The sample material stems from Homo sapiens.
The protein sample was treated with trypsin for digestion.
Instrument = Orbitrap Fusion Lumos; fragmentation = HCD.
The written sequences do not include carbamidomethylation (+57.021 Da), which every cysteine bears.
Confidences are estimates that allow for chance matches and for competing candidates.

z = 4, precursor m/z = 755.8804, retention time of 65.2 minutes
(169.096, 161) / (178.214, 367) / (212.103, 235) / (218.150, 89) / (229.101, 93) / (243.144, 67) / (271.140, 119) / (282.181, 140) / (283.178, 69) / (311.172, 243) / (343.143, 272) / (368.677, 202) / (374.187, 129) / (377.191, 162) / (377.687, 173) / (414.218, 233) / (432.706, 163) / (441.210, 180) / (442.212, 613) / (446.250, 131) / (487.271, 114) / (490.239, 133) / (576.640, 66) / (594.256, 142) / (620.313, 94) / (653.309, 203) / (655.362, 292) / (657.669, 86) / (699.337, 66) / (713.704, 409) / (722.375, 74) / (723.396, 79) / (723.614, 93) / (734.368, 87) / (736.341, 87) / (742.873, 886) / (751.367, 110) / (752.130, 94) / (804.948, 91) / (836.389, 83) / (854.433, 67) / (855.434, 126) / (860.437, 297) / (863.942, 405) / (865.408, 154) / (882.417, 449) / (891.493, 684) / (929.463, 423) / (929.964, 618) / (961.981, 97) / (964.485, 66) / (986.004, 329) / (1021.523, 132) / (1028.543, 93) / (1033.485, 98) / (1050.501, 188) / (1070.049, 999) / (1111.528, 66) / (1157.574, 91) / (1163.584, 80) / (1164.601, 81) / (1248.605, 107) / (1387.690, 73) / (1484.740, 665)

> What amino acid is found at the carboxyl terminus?
K, that is, lysine.

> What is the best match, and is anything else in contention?
MPNVPNTQPAIMK[+114.0429]PTEEHPAYTQIAK
Estimated probability: 0.98

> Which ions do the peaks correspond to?
218.150 is y(2), 723.396 is y(6), 891.493 is y(8), 446.250 is y(8)²⁺, 1028.543 is y(9), 1387.690 is y(12), 1484.740 is y(13), 742.873 is y(13)²⁺, 863.942 is y(14)²⁺, 929.463 is y(15)²⁺, 986.004 is y(16)²⁺, 657.669 is y(16)³⁺, 1021.523 is y(17)²⁺, 1070.049 is y(18)²⁺, 713.704 is y(18)³⁺, 860.437 is y(22)³⁺, 229.101 is b(2), 343.143 is b(3), 442.212 is b(4), 653.309 is b(6), 882.417 is b(8), 1050.501 is b(10), 1163.584 is b(11), 855.434 is y(14)-NH3²⁺, 736.341 is b(7)-H2O, 1033.485 is b(10)-NH3, 414.218 is a(4), 169.096 is internal PA, 212.103 is internal PN, 282.181 is internal PAI, 311.172 is internal PNV, 374.187 is internal MK[+114.0429], 441.210 is internal PNTQ, 487.271 is internal IMK[+114.0429], 594.256 is internal PTEEH, 655.362 is internal PAIMK[+114.0429], 929.964 is y(15)²⁺ 13C

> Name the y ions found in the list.
y2, y6, y8, y9, y12, y13, y14, y15, y16, y17, y18 and y22.

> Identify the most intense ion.
m/z 1070.049 is identified as y(18)²⁺, representing the last 18 residues (PAIMKPTEEHPAYTQIAK), charge 2+.

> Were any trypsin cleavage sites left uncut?
There are none.

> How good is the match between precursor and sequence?
Since the calculated m/z is 755.8797, the error works out to +1.0 ppm.